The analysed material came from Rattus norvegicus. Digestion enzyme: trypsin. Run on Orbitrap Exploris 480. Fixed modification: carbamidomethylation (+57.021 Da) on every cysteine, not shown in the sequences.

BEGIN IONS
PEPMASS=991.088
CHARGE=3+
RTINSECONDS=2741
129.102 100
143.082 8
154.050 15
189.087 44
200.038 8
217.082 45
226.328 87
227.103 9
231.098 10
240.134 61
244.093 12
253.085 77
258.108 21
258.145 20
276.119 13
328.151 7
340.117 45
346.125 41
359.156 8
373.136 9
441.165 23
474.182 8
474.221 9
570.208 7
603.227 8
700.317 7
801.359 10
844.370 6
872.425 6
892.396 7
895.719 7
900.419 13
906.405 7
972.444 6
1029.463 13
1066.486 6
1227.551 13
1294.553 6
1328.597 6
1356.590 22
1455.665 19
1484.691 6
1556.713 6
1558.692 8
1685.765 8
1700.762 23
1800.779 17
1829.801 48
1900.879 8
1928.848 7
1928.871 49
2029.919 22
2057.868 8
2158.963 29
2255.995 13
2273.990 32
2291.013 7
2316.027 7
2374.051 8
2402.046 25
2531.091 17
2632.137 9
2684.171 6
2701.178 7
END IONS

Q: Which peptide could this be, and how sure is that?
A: SEEKPETVEEEDRAAEVTEDQETSM[Oxidation]S
Match probability: 0.99

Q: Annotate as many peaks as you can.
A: int(AA) (143.082); a2 (189.087); b2 (217.082); int(PE) (227.103); int(ET) (231.098); int(EK-H2O) (240.134); int(DQ) (244.093); y2 (253.085); int(QE) (258.108); int(EK) (258.145); y3-CH4SO (276.119); int(PET) (328.151); y3 (340.117); b3 (346.125); int(QET) (359.156); int(EDQ) (373.136); y4 (441.165); int(TEDQ) (474.182); b4 (474.221); y5 (570.208); b6 (700.317); b7 (801.359); b16-H2O++ (906.405); b13 (1558.692); b15 (1700.762); b16 (1829.801); a17 (1900.879); b17 (1928.871); b18 (2029.919); b19 (2158.963); b20-H2O (2255.995); b20 (2273.990); a21 (2374.051); b21 (2402.046); b22 (2531.091); b23 (2632.137); b24-H2O (2701.178)

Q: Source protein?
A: Caytaxin (Atcay, Q1M168), residues 347 to 372.

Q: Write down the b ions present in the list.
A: b2, b3, b4, b6, b7, b13, b15, b16, b17, b18, b19, b20, b21, b22 and b23.

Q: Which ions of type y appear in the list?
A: y2, y3, y4 and y5.